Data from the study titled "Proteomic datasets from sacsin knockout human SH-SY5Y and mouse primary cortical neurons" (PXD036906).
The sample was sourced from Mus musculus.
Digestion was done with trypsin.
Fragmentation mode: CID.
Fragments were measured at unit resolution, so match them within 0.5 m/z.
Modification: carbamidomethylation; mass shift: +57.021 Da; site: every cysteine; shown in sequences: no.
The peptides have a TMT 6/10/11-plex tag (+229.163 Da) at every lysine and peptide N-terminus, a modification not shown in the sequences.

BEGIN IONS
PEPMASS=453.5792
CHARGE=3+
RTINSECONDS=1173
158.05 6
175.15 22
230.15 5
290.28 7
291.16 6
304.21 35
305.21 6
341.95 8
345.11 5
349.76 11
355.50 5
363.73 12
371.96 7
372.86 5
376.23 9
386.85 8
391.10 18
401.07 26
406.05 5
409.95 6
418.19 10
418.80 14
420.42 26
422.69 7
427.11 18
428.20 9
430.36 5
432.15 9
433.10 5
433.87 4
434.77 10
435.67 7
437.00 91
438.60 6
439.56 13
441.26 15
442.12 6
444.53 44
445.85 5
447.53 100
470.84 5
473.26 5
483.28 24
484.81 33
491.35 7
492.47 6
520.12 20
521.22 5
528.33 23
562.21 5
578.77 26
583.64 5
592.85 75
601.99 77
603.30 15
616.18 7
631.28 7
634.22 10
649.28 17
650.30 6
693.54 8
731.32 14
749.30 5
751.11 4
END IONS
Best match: RGGPLEESER
Estimated confidence: 0.99
Could also be: none in contention
Mods: only the fixed ones; Chemical formula: C53[13C]4H96N17[15N]O20; Theoretical neutral mass: 1357.7153 Da; Error: +0.4 ppm; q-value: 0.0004; Protein: Coiled-coil domain-containing protein 9 (Ccdc9, Q8VC31); Residues: 199-208; Stretches of unproven order: R1-G3, P4-L5
Explained peaks: y1 175.15; y2 304.21; y3 391.10; y5 649.28; y7^2 430.36; b6^2 420.42; b7^2 484.81; b8^2 528.33; b9^2 592.85; y1-NH3 158.05; y5-H2O 631.28; b3-NH3 483.28; precursor-H2O^3 447.53; y5 M+1 650.30